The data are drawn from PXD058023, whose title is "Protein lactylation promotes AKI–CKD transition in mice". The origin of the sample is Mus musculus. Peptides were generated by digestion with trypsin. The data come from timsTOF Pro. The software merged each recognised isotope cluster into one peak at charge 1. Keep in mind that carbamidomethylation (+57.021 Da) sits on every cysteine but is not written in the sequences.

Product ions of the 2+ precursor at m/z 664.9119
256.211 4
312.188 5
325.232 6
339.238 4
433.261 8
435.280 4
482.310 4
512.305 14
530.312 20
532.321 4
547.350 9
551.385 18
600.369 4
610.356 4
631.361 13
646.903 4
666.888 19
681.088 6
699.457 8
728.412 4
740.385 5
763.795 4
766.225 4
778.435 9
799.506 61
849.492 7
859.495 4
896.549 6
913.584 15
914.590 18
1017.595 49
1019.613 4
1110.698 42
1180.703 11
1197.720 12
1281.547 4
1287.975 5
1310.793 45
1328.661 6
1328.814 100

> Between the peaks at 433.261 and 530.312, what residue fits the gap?
Delta = 97.051; match: proline (P) (residue mass 97.053).

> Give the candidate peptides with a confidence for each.
KPLIVFTPK(hib)SL
Probability correct: 90%

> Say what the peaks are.
339.24 (b3), 433.26 (y3), 512.31 (y4-H2O), 530.31 (y4), 551.39 (b5), 631.36 (y5), 778.44 (y6), 799.51 (b7), 859.50 (y7-H2O), 896.55 (b8), 1110.70 (b9), 1180.70 (b10-NH3), 1197.72 (b10), 1328.81 (precursor)

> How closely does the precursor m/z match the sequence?
The calculated m/z is 664.9130, so the error is -1.7 ppm.

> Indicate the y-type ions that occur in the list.
y3, y4, y5 and y6.

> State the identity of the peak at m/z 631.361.
The ion at m/z 631.361 is y5, corresponding to the last 5 residues (TPKSL), charge 1+.

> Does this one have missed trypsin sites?
Missed cleavages: none.